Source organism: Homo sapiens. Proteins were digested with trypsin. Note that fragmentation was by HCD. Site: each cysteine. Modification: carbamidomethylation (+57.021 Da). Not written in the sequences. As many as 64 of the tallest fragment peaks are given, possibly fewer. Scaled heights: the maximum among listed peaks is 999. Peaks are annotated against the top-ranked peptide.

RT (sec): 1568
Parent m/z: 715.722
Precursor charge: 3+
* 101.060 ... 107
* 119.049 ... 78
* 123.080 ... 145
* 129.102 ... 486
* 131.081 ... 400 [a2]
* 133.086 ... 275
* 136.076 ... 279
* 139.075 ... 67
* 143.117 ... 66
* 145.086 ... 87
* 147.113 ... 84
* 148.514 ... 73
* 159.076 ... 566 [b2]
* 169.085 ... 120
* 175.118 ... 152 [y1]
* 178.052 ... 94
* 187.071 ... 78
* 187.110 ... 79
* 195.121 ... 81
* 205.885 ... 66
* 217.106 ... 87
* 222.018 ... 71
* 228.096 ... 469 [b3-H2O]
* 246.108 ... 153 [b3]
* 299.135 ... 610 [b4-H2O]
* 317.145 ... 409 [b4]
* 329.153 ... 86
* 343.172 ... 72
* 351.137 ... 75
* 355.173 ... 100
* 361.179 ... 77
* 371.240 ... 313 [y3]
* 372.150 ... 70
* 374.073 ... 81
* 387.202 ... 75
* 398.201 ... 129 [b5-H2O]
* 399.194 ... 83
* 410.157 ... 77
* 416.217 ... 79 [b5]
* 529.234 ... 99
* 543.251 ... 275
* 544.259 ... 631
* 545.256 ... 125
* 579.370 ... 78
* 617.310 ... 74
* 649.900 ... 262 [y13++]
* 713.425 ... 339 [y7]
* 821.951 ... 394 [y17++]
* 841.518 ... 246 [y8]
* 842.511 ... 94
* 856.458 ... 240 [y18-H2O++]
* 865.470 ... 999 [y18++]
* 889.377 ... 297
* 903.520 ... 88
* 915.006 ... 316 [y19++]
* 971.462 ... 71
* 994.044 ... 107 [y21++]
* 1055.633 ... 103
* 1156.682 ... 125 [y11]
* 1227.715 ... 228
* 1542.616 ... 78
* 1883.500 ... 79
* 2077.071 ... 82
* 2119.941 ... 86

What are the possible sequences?
SASAVSGDTAAATTLKGTAIPVR
Certainty: very strong, 99%

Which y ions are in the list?
y1, y3, y7, y8, y11, y13, y17, y18, y19 and y21.

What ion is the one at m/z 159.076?
The peak at m/z 159.076 is assigned to b2, which represents the first 2 residues (SA), charge 1+.

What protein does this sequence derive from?
Testicular spindle-associated protein SHCBP1L (SHCBP1L, Q9BZQ2), residues 26 to 48.